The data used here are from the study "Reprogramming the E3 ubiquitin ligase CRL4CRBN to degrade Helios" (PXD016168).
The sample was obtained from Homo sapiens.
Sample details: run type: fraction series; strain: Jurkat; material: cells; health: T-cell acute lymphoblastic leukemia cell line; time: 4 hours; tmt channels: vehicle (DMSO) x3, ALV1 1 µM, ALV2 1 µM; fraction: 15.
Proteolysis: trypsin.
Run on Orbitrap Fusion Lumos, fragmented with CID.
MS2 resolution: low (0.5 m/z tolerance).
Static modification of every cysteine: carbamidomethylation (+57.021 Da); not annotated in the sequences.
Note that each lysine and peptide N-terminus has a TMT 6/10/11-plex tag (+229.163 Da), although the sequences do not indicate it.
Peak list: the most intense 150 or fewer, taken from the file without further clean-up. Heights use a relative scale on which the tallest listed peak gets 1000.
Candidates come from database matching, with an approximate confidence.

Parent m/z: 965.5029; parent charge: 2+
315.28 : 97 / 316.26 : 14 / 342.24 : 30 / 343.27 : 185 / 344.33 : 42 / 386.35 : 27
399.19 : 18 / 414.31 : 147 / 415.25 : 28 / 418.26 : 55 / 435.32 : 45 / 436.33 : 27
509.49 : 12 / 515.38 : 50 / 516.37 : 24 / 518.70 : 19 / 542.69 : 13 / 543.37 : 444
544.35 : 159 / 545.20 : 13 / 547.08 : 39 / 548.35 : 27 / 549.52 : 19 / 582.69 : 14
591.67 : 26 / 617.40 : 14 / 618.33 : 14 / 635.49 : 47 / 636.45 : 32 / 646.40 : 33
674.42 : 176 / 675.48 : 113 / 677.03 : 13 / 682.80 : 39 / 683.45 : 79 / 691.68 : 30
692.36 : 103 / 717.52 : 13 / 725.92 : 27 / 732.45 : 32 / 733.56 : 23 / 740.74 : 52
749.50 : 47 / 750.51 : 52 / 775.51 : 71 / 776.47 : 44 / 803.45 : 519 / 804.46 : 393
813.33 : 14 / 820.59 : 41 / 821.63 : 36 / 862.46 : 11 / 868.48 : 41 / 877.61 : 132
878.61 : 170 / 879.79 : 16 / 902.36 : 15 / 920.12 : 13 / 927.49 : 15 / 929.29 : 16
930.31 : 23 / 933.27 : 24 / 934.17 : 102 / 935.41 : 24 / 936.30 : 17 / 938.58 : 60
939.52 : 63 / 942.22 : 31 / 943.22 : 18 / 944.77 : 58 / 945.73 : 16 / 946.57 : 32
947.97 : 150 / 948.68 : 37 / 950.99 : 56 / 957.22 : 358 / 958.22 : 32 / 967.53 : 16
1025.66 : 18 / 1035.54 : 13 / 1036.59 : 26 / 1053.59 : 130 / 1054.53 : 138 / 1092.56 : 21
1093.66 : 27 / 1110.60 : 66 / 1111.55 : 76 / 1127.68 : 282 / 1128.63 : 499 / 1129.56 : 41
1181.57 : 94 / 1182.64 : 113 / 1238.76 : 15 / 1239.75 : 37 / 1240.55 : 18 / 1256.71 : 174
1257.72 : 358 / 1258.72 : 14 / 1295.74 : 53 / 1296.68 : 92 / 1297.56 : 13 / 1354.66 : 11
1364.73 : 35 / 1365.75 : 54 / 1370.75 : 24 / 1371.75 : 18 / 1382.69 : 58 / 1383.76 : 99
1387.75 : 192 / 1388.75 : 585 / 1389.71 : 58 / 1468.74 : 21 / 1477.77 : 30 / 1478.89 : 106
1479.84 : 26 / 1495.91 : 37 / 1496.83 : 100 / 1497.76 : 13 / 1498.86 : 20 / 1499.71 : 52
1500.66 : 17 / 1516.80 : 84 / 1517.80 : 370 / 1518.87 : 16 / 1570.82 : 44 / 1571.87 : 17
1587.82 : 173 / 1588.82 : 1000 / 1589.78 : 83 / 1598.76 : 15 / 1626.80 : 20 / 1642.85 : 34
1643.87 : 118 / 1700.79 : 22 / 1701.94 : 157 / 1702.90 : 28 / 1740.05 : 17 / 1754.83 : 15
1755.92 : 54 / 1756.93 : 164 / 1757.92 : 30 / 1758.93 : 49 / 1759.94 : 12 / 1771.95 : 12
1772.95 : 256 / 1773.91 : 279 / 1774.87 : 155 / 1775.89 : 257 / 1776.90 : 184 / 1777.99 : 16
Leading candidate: IAEMEYSGANSIFLR
How sure: very high, 99%
Other contenders: none in contention
Chemical formula: C83[13C]4H137N20[15N]O26S
Calculated mass: 1928.9869 Da
Error: +2.3 ppm
Bonds covered: 13 of 14
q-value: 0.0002
Taxon: Homo sapiens
Fragment annotation: 435.32 -> y3 | 548.35 -> y4 | 635.49 -> y5 | 749.50 -> y6 | 820.59 -> y7 | 877.61 -> y8 | 1127.68 -> y10 | 1256.71 -> y11 | 1387.75 -> y12 | 1516.80 -> y13 | 1587.82 -> y14 | 343.27 -> b1 | 414.31 -> b2 | 543.37 -> b3 | 674.42 -> b4 | 803.45 -> b5 | 1053.59 -> b7 | 1181.57 -> b9 | 1295.74 -> b10 | 1382.69 -> b11 | 1495.91 -> b12 | 1642.85 -> b13 | 1755.92 -> b14 | 418.26 -> y3-NH3 | 732.45 -> y6-NH3 | 946.57 -> y9-H2O | 1239.75 -> y11-NH3 | 1370.75 -> y12-NH3 | 1499.71 -> y13-NH3 | 1570.82 -> y14-NH3 | 1092.56 -> b8-H2O | 1364.73 -> b11-H2O | 1365.75 -> b11-NH3 | 1477.77 -> b12-H2O | 315.28 -> a1 | 386.35 -> a2 | 515.38 -> a3 | 646.40 -> a4 | 775.51 -> a5 | 938.58 -> a6 | 415.25 -> b2 M+1 | 544.35 -> b3 M+1 | 1371.75 -> y12-NH3 M+1 | 1500.66 -> y13-NH3 M+1 | 1571.87 -> y14-NH3 M+1